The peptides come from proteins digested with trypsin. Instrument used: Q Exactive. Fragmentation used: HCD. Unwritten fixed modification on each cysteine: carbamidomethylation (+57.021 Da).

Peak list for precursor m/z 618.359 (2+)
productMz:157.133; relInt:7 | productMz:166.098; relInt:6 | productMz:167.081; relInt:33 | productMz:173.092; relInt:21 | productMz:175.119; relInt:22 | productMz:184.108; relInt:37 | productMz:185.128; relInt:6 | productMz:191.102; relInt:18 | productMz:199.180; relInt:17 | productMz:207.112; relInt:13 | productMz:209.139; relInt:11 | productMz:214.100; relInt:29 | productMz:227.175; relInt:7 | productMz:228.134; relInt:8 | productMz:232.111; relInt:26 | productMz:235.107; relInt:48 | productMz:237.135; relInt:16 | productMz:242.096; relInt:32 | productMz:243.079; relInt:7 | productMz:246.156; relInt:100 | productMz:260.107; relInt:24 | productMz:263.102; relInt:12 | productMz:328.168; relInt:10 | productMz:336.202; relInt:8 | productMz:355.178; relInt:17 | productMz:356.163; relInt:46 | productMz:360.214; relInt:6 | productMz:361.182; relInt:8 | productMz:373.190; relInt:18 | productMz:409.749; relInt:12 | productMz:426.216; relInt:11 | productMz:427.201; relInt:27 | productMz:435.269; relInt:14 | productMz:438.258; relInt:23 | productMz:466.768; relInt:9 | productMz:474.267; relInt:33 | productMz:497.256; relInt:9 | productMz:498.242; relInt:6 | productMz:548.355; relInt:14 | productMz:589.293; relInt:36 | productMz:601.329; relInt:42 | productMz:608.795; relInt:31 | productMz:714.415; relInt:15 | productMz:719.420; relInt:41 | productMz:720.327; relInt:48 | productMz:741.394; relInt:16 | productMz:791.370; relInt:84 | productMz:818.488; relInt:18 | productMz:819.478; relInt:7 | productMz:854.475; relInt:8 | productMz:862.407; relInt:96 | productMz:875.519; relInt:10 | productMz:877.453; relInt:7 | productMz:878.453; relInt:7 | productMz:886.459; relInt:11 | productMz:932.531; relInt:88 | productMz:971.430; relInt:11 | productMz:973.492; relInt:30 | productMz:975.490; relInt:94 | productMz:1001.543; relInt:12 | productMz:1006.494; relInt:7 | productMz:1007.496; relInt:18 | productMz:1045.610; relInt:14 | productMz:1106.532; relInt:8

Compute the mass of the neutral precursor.
M = (m/z − 1.00728) × 2 = 1234.703 Da.

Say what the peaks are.
191.102 is y2, 237.135 is b2, 336.202 is b3, 435.269 is b4, 548.355 is b5, 719.420 is b8, 360.214 is b8(2+), 818.488 is b9, 409.749 is b9(2+), 438.258 is b10(2+), 932.531 is b11, 466.768 is b11(2+), 1045.610 is b12, 173.092 is y2-H2O, 209.139 is a2, 228.134 is internal-IGG

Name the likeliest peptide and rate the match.
- HVVVIGGGVGGIAT (almost certain, 99%)

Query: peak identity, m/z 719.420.
m/z 719.420 represents b8, namely the first 8 residues (HVVVIGGG), charge 1+.

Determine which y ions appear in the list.
y2.

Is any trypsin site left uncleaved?
No.

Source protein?
Sulfide-quinone reductase (sqr, O67931), residues 4 to 17.